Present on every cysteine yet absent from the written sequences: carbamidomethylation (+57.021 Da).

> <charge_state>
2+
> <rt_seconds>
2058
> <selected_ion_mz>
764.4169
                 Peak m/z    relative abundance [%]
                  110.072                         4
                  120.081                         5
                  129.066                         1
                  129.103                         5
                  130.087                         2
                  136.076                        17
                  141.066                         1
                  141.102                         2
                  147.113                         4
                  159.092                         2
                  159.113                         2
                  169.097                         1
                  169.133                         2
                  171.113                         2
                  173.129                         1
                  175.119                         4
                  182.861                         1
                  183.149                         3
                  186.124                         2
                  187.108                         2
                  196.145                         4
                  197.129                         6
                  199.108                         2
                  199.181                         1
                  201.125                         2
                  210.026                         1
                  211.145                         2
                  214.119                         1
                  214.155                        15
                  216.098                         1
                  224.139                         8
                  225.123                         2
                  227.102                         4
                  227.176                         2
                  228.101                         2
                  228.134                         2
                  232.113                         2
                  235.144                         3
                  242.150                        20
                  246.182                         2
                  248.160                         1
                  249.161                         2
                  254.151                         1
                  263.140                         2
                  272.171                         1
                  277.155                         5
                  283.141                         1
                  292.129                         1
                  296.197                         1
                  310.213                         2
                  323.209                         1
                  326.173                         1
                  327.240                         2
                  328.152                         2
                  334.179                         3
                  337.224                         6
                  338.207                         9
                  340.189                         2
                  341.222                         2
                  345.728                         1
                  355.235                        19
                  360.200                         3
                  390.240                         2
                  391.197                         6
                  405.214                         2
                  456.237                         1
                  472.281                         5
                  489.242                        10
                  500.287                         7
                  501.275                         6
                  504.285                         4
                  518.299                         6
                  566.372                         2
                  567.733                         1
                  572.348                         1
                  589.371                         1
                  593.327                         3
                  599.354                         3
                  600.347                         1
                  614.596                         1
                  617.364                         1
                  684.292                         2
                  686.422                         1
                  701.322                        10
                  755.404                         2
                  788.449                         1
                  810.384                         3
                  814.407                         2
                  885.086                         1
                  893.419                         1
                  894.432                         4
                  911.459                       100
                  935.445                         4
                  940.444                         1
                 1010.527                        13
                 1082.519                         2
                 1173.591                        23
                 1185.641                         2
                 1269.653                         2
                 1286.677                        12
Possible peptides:
- QLIYVPLPDENAR [high]
Mods: none
Calculated monoisotopic mass: 1526.8093 Da
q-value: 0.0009
Protein match: Cell division control protein 48 (CDC48, P25694)
Residues: 651-663
Taxon: Saccharomyces cerevisiae
Cleavage: one end was not made by the enzyme
Residues the ladder does not order: Q1-L2, P8-D9, N11-A12
Fragment matches:
911.459 y(8)
1173.591 y(10)
242.150 b(2)
355.235 b(3)
136.076 immonium Y
214.155 a(2)
1010.527 y(9)
1286.677 y(11)
489.242 y(4)
701.322 y(6)
338.207 b(3)-NH3
224.139 b(2)-H2O
500.287 b(4)-H2O
197.129 internal VP
518.299 b(4)
337.224 b(3)-H2O
501.275 b(4)-NH3
277.155 internal IY
894.432 y(8)-NH3
175.119 y(1)
599.354 b(5)-H2O
235.144 internal YV-CO
360.200 y(3)
183.149 internal PL-CO
310.213 internal VPL
1269.653 y(11)-NH3
684.292 y(6)-NH3
755.404 p-H2O 2+
249.161 internal IY-CO
225.123 b(2)-NH3
814.407 y(7)
263.140 internal YV
390.240 internal LIY
227.176 internal LI
211.145 internal PL
327.240 a(3)
169.133 internal VP-CO
617.364 b(5)
326.173 internal LPD
199.181 internal LI-CO
589.371 a(5)
456.237 y(8) 2+

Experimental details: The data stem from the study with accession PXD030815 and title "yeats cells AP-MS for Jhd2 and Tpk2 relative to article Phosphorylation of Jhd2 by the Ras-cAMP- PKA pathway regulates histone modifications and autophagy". The biological source of the sample is Saccharomyces cerevisiae. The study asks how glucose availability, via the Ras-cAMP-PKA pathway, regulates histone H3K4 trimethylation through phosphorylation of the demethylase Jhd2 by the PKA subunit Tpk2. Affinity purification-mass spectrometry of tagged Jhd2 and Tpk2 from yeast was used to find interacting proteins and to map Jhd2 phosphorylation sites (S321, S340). The sample: material: affinity-purified protein complexes from cell lysate; medium: YPD rich medium; time: grown to OD600 1.0; extract: anti-FLAG or IgG bead affinity purification, on-bead trypsin digest. Cleavage enzyme: trypsin. The instrument was Q Exactive HF, and the fragmentation method was HCD.